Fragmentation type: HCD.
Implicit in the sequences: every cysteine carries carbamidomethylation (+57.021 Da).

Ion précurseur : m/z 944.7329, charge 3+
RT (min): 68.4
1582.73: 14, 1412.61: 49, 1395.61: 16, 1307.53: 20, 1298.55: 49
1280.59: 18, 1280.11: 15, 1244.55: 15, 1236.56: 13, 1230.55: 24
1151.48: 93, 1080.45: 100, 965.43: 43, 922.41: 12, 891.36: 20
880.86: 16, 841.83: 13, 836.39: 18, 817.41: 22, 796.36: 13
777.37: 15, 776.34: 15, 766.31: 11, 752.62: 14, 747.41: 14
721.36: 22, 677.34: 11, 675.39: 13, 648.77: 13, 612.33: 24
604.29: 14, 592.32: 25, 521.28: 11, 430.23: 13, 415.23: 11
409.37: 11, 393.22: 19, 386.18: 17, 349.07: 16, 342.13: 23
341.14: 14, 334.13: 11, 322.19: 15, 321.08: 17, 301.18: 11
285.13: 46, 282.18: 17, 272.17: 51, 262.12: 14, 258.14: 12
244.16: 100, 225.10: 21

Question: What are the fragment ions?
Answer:
262.12 internal-NF
285.13 b2
322.19 y2
386.18 b3
393.22 y3
521.28 y4
592.32 y5
604.29 b5
721.36 y6
776.34 b7
836.39 y7
891.36 b8
965.43 y8
1080.45 y9
1151.48 y10
1298.55 y11
1307.53 b12
1412.61 y12
1582.73 y14

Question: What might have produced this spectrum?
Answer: FHTFAGDDCQAGLNFADEDEAQAFR
Est. probability: 0.99
Other candidates: none close

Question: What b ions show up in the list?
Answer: b2, b3, b5, b7, b8 and b12.

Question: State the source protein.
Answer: Actin nucleation-promoting factor WAS (WAS, P42768), residues 114 to 138.